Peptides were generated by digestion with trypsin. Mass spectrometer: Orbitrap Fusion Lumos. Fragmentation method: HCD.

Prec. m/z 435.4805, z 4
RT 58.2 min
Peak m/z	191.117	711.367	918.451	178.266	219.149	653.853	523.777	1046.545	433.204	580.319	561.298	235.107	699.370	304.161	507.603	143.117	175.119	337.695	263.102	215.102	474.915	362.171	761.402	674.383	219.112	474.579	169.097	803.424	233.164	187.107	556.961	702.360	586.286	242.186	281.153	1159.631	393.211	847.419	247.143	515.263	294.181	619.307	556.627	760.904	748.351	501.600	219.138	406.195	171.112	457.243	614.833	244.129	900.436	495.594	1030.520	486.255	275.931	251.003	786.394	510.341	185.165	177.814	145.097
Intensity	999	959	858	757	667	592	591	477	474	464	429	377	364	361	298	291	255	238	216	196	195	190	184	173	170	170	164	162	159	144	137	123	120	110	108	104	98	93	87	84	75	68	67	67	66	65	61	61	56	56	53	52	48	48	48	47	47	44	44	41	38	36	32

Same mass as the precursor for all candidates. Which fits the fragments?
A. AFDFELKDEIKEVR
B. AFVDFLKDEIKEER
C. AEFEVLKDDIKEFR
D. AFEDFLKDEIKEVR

Candidate B. Number of matched b and y ions: 5 for A, 20 for B, 2 for C and 5 for D.

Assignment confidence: 99%
Annotation: 191.117 = a(2), 711.367 = y(11)(2+), 918.451 = y(7), 219.149 = internal FV-CO, 653.853 = b(11)(2+), 523.777 = y(8)(2+), 1046.545 = y(8), 433.204 = b(4), 580.319 = y(9)(2+), 561.298 = y(4), 235.107 = internal DF-CO, 304.161 = y(2), 507.603 = y(12)(3+), 175.119 = y(1), 337.695 = y(5)(2+), 263.102 = internal DF, 215.102 = internal VD, 474.915 = y(11)(3+) 13C, 362.171 = internal FVD, 674.383 = y(5), 219.112 = b(2), 474.579 = y(11)(3+), 803.424 = y(6), 187.107 = internal VD-CO, 702.360 = y(11)-H2O(2+), 242.186 = internal LK, 281.153 = y(4)(2+), 1159.631 = y(9), 393.211 = y(6)-H2O(2+), 247.143 = internal FV, 515.263 = y(8)-NH3(2+), 556.627 = y(13)(3+), 760.904 = y(12)(2+), 244.129 = internal KD, 900.436 = y(7)-H2O, 486.255 = internal LKDE, 786.394 = y(6)-NH3